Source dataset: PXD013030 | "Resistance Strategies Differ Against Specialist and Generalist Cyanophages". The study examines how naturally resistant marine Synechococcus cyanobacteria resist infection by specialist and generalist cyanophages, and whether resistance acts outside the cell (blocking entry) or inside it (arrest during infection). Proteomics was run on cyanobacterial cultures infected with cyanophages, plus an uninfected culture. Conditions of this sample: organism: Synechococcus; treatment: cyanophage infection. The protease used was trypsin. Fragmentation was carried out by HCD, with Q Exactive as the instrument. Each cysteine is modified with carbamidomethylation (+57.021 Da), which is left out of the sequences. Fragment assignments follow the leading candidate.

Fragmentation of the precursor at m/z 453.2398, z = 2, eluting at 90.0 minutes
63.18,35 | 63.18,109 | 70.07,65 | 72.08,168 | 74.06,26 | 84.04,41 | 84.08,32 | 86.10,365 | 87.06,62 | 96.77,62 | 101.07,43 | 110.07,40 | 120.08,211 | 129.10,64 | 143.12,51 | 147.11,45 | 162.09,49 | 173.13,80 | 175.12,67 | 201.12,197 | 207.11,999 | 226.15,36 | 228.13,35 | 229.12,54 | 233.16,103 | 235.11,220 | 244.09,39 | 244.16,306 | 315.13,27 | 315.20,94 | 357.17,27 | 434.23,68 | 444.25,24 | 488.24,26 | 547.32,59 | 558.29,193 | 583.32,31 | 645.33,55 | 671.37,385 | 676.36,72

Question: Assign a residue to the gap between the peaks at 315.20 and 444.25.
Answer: The step is 129.05; glutamate (E) has residue mass 129.04 and matches it.

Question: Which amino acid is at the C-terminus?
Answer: Residue: lysine (K).

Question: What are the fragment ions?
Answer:
70.07  imm P
84.04  imm E-H2O
84.08  imm K-NH3
86.10  imm L/I
87.06  imm N
120.08  imm F
129.10  y1-H2O
147.11  y1
207.11  a2
226.15  y2-H2O
228.13  internal IN
235.11  b2
244.09  internal NE
244.16  y2
315.13  internal NEA
315.20  y3
357.17  internal INE
444.25  y4
558.29  y5
671.37  y6

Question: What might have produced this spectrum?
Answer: SFINEAPK
Estimated probability: 99%

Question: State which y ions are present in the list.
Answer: y1, y2, y3, y4, y5 and y6.

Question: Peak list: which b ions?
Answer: b2.

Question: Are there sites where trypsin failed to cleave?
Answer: The peptide contains none.

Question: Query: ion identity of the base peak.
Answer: The peak at m/z 207.11 is assigned to a2, which represents the first 2 residues (SF), charge 1+, minus CO.